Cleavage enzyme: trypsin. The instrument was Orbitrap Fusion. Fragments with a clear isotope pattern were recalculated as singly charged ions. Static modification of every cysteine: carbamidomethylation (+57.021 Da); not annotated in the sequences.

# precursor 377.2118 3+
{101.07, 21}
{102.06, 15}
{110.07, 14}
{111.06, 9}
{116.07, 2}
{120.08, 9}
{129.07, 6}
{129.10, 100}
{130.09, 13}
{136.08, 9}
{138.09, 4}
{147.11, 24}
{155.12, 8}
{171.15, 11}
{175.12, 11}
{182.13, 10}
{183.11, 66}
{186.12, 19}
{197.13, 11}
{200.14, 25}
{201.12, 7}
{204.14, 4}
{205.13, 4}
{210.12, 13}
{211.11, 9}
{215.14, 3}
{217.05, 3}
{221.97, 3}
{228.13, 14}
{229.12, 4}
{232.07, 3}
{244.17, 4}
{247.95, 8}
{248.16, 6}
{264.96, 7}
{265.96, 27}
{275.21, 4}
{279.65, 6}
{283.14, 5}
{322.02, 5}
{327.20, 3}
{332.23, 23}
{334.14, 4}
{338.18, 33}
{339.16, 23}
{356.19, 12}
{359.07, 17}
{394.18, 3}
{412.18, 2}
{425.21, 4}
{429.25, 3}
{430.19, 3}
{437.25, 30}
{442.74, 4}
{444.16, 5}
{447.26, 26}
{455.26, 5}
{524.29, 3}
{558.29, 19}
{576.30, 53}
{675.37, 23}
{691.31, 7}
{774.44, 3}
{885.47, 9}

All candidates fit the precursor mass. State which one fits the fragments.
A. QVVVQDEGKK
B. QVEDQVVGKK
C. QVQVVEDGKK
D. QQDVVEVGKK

C, that is, QVQVVEDGKK.

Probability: 0.99
Ion assignments:
129.10: y1-H2O
576.30: y5
338.18: y6^2+
437.25: b4-H2O
447.26: y4
200.14: a2
147.11: y1
332.23: y3
339.16: b3-NH3
675.37: y6
101.07: a1
186.12: internal-GK
558.29: y5-H2O
102.06: imm. E
228.13: b2
210.12: b2-H2O
130.09: y1-NH3
356.19: b3
211.11: b2-NH3
885.47: y8-NH3
201.12: internal-VE-CO
279.65: y5-H2O^2+
455.26: b4
229.12: internal-VE
442.74: y8-H2O^2+
275.21: y2
327.20: internal-VQV
429.25: y4-H2O
430.19: internal-EDGK
774.44: y7